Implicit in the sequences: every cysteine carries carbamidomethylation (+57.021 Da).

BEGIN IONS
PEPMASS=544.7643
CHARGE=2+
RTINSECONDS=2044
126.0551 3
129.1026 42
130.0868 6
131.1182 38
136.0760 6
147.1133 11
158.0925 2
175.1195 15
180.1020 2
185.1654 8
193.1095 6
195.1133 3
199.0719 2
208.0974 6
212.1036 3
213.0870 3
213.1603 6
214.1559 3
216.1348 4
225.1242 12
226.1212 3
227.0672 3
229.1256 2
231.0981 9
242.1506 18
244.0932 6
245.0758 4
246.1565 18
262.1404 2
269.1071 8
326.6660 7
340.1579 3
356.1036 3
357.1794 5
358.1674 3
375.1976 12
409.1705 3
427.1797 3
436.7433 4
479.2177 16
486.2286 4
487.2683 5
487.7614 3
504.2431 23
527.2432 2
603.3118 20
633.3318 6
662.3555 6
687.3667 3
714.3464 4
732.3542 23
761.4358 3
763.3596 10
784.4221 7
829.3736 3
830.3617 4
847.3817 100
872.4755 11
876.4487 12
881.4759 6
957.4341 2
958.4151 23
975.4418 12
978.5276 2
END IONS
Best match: LQDEVEEAR, near certain, 99%
Modified residues: none | Theoretical neutral mass: 1087.5146 Da | Precursor error: -0.5 ppm | Bond coverage: 8 of 8 | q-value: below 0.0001
Marked peaks: y1-NH3+ at 158.0925, y1+ at 175.1195, a2+ at 214.1559, b2-NH3+ at 225.1242, internal-DE-H2O at 227.0672, b2+ at 242.1506, internal-QD at 244.0932, internal-DE at 245.0758, y2+ at 246.1565, b3+ at 357.1794, y3+ at 375.1976, y8-H2O++ at 479.2177, y4-H2O+ at 486.2286, y4+ at 504.2431, y5+ at 603.3118, y6-H2O+ at 714.3464, y6+ at 732.3542, y7-H2O+ at 829.3736, y7-NH3+ at 830.3617, y7+ at 847.3817, y8-H2O+ at 957.4341, y8-NH3+ at 958.4151, y8+ at 975.4418
Another precursor seems to contribute: HMSAKPPPPPQTVDK (3+), giving y1+ at 147.1133, y2+ at 262.1404, b2+ at 269.1071, b4+ at 427.1797, y6+ at 687.3667, y7+ at 784.4221, y8+ at 881.4759, y9+ at 978.5276

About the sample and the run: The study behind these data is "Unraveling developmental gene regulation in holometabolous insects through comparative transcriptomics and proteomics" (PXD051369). The sample derives from Bombyx mori. The digestion used trypsin. Acquired on Orbitrap Exploris 480 with HCD.